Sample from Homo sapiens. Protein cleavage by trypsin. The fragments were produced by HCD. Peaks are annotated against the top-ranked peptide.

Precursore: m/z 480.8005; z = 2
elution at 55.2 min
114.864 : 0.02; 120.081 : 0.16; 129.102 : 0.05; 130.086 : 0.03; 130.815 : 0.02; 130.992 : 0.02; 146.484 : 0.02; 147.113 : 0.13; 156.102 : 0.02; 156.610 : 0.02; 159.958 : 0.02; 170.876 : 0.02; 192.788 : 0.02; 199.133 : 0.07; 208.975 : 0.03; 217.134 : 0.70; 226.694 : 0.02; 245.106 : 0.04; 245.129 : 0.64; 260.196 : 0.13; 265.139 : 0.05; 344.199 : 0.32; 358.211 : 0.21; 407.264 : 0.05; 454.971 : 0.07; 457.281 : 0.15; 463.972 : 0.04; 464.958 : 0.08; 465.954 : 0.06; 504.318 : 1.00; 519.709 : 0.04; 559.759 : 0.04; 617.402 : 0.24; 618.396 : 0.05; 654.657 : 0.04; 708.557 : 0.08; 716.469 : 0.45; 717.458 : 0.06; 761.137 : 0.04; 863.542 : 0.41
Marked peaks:
- 147.11: y1 +K
- 260.20: y2 +L
- 407.26: y3 +F
- 504.32: y4 +P
- 617.40: y5 +I
- 716.47: y6 +V
- 863.54: y7 +F
- 245.13: b2 +PF
- 344.20: b3 +V
- 457.28: b4 +I
- 129.10: y1-18
- 130.09: y1-17
- 217.13: a2
- 358.21: int(IPF)
- 120.08: Imm-F
Match: PFVIPFLK, almost certain
Matched intensity: 82%
Bonds covered: 7 of 7
Neutral mass: 959.586 Da
Order not shown by the fragments: none